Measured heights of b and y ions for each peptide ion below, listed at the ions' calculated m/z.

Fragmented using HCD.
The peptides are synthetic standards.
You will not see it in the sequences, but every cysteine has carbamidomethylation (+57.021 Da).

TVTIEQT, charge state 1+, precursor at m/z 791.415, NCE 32
120.066;7 [y1]
201.123;50 [b2]
248.124;31 [y2]
302.171;100 [b3]
377.167;13 [y3]
415.255;14 [b4]
490.251;5 [y4]
544.298;15 [b5]
591.298;7 [y5]

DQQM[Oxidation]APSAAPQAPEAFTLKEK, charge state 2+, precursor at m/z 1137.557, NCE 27
147.113;1 [y1]
244.093;6 [b2]
276.155;3 [y2]
372.151;15 [b3]
404.250;10 [y3]
517.334;5 [y4]
519.187;33 [b4]
590.224;48 [b5]
618.382;10 [y5]
679.869;2 [y12²⁺]
687.277;2 [b6]
765.451;7 [y6]
774.309;2 [b7]
836.488;8 [y7]
842.949;22 [y16²⁺]
845.346;14 [b8]
878.467;12 [y17²⁺]
916.383;40 [b9]
951.985;10 [y18²⁺]
965.530;2 [y8]
1016.014;11 [y19²⁺]
1062.583;44 [y9]
1064.504;3 [b20²⁺]
1080.044;24 [y20²⁺]
1133.620;14 [y10]
1141.494;3 [b11]
1212.531;13 [b12]
1261.679;3 [y11]
1358.731;100 [y12]
1429.769;28 [y13]
1500.806;8 [y14]
1587.838;5 [y15]
1656.732;2 [b16]
1684.891;68 [y16]
1755.928;10 [y17]
1870.864;2 [b18]
1902.963;1 [y18]

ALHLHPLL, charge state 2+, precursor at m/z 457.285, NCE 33
132.102;6 [y1]
185.128;10 [b2]
245.186;24 [y2]
286.669;16 [b5²⁺]
322.187;65 [b3]
335.195;25 [b6²⁺]
342.239;54 [y3]
365.224;26 [y6²⁺]
391.737;5 [b7²⁺]
421.766;11 [y7²⁺]
435.271;40 [b4]
479.298;18 [y4]
572.330;100 [b5]
592.382;7 [y5]
669.383;6 [b6]
729.441;18 [y6]

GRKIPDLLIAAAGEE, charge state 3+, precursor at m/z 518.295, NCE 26
148.060;100 [y1]
277.103;6 [y2]
334.124;7 [y3]
390.740;1 [b7²⁺]
405.162;4 [y4]
447.282;6 [b8²⁺]
455.309;3 [b4]
503.824;6 [b9²⁺]
539.343;15 [b10²⁺]
574.861;24 [b11²⁺]
610.380;10 [b12²⁺]
638.890;12 [b13²⁺]
703.412;8 [b14²⁺]
893.557;2 [b8]
1006.641;1 [b9]